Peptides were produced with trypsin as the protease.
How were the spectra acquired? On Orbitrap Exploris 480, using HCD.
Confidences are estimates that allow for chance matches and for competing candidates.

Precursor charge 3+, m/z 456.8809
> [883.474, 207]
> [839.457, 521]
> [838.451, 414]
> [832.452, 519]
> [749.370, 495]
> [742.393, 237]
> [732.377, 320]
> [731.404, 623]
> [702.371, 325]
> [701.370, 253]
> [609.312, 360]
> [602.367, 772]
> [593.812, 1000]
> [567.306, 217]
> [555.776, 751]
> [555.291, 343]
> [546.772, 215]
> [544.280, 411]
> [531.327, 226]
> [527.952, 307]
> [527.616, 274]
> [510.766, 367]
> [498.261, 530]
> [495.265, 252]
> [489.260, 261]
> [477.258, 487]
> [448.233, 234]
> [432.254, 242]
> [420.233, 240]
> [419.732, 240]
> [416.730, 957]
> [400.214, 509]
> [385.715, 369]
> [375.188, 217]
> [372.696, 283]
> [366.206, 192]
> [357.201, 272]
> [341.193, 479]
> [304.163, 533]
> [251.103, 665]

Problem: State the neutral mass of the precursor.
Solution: In daltons, 1367.621, from (m/z − 1.00728) × 3.

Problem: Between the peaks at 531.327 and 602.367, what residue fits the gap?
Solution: That is a gap of 71.040, so it matches alanine (A) (residue mass 71.037).

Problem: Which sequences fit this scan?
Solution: EEDYTEADRLK
Assignment confidence: 0.99

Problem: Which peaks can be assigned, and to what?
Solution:
y4+ 531.327
y5+ 602.367
y6+ 731.404
y6++ 366.206
y7+ 832.452
y7++ 416.730
y8++ 498.261
y9++ 555.776
y6-H2O++ 357.201
y8-H2O++ 489.260
y9-H2O++ 546.772
Probably co-isolated: NKPHVNIGTIGHVDHGK, 4+, precursor 456.49. Ions: y3+ 341.193, b4+ 477.258, y5+ 555.291, y7+ 749.370